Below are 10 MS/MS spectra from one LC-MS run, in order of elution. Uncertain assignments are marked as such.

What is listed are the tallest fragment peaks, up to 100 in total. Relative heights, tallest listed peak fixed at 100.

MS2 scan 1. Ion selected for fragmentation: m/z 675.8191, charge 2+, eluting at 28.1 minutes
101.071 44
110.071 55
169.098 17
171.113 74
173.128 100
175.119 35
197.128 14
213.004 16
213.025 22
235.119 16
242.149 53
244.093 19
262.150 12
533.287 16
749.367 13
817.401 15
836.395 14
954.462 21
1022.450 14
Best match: TVQDASTDQMVR - 90%
Order not fixed by the main ion series: T1-Q3, D4-A5, T7-D8, Q9-V11
Labelled peaks: 173.128 a2 | 101.071 imm(Q) | 175.119 y1 | 533.287 y4 | 836.395 y7 | 1022.450 y9 | 749.367 y6

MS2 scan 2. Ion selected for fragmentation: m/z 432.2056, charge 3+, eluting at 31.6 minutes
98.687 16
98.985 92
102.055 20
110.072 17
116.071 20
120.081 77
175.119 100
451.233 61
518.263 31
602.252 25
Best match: TDRNDELFER - 90%
Order not fixed by the main ion series: T1-D5, E6-L7, F8-E9
Labelled peaks: 175.119 y1 | 120.081 imm(F) | 451.233 y3 | 602.252 b5 | 102.055 imm(E)

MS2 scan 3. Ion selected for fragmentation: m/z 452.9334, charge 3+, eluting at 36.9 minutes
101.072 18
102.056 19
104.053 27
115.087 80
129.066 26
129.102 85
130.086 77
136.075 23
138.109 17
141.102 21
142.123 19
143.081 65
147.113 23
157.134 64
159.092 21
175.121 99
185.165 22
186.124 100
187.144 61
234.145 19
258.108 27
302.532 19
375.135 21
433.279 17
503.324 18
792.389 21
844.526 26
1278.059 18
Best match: AAAGEIAAVGITGKK - 90%
Order not fixed by the main ion series: A3-I6, A7-I11, T12-G13
Labelled peaks: 186.124 a3 | 129.102 y1-H2O | 115.087 a2 | 130.086 y1-NH3 | 143.081 b2 | 258.108 internal AGE | 844.526 y9 | 147.113 y1 | 102.056 imm(E) | 433.279 y4 | 138.109 y2++

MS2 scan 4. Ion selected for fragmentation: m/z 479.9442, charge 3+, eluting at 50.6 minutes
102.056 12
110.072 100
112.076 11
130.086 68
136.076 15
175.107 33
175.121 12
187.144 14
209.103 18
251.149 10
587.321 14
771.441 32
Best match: TTLTLHAIANVQR - 90%
Order not fixed by the main ion series: T1-H6, A7-I8, A9-Q12
Labelled peaks: 110.072 imm(H) | 175.107 a2 | 771.441 y7 | 209.103 internal HA | 587.321 y5 | 175.121 y1 | 251.149 internal LH

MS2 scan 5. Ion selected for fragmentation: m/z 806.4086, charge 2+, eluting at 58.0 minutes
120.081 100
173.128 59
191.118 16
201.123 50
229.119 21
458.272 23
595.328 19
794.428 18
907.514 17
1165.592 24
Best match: EVAFEELAQHPVSR - 90%
Order not fixed by the main ion series: E1-V2, A3-F4, A8-Q9, P11-R14
Labelled peaks: 120.081 imm(F) | 201.123 a2 | 1165.592 y10 | 458.272 y4 | 229.119 b2 | 595.328 y5 | 794.428 y7 | 907.514 y8

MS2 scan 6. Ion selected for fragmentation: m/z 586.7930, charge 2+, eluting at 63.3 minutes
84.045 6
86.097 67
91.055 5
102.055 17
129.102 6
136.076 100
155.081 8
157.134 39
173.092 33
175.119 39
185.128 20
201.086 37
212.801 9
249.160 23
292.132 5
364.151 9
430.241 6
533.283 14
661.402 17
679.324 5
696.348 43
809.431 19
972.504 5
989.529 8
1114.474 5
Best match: AEYIYQMVR - 99%
Order not fixed by the main ion series: A1-E2, Q6-V8
Labelled peaks: 136.076 imm(Y) | 86.097 imm(L/I) | 696.348 y5 | 175.119 y1 | 201.086 b2 | 173.092 a2 | 809.431 y6 | 102.055 imm(E) | 533.283 y4 | 364.151 b3 | 84.045 imm(E-H2O) | 972.504 y7 | 679.324 y5-NH3

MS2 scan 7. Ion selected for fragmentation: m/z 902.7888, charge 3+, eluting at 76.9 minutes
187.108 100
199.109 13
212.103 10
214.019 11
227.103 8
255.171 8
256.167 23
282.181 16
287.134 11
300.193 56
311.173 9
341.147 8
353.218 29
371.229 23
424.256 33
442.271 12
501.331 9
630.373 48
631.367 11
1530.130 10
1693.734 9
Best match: SVLAAATGQPTPEGGYAGGYIDELGRR - 60%
Labelled peaks: 187.108 b2 | 300.193 b3 | 630.373 y5 | 424.256 b5-H2O | 353.218 b4-H2O | 371.229 b4 | 256.167 internal LAA | 282.181 b3-H2O | 199.109 internal PT | 442.271 b5 | 287.134 internal TGQ | 501.331 y4 | 227.103 internal PE | 341.147 internal PEGG

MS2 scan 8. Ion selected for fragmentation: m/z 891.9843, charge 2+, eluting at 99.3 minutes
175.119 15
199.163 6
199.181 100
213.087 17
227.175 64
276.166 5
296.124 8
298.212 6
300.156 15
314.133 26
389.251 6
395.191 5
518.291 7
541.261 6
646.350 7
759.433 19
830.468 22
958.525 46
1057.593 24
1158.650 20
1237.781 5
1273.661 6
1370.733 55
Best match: LLADPDTVQALQELTR - 99%
Order not fixed by the main ion series: none
Labelled peaks: 199.181 a2 | 227.175 b2 | 1370.733 y12 | 958.525 y8 | 314.133 internal PDT | 1057.593 y9 | 830.468 y7 | 1158.650 y10 | 759.433 y6 | 213.087 internal DP | 175.119 y1 | 300.156 internal LAD | 296.124 internal PDT-H2O | 518.291 y4 | 646.350 y5 | 1273.661 y11 | 389.251 y3 | 298.212 b3 | 541.261 internal PDTVQ | 276.166 y2

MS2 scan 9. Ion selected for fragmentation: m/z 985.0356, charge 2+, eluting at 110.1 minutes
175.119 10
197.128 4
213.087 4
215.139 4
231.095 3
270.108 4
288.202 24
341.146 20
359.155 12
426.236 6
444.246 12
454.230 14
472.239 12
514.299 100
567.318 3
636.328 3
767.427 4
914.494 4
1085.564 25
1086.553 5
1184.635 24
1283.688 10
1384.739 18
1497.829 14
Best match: AGETIITVVGNLTADPELR - 99%
Order not fixed by the main ion series: A1-T4, G10-N11, L12-D15, P16-E17
Labelled peaks: 514.299 y4 | 1085.564 y10 | 1184.635 y11 | 288.202 y2 | 341.146 b4-H2O | 1384.739 y13 | 454.230 b5-H2O | 1497.829 y14 | 472.239 b5 | 444.246 a5 | 359.155 b4 | 1283.688 y12 | 175.119 y1 | 213.087 internal DP | 215.139 internal TI | 767.427 b8-H2O | 197.128 internal TI-H2O | 914.494 y8 | 567.318 b6-H2O | 231.095 internal ET

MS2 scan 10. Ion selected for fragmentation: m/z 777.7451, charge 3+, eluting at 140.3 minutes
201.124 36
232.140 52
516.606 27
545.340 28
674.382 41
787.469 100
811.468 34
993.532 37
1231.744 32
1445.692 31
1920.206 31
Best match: EVLDRVVEAFGDDVLETVIGR - 90%
Order not fixed by the main ion series: E1-V7, E8-D13, T17-I19, G20-R21
Labelled peaks: 787.469 y7 | 232.140 y2 | 674.382 y6 | 993.532 b9-H2O | 201.124 a2 | 811.468 b7 | 1445.692 b13 | 545.340 y5

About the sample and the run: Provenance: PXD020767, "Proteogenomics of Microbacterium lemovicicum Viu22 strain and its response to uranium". Taxon: Microbacterium sp. LEw-1055. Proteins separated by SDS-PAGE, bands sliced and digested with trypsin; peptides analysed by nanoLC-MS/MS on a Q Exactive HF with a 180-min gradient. Conditions of this sample: strain: Viu22. Proteolysis: trypsin. Spectra from Q Exactive HF.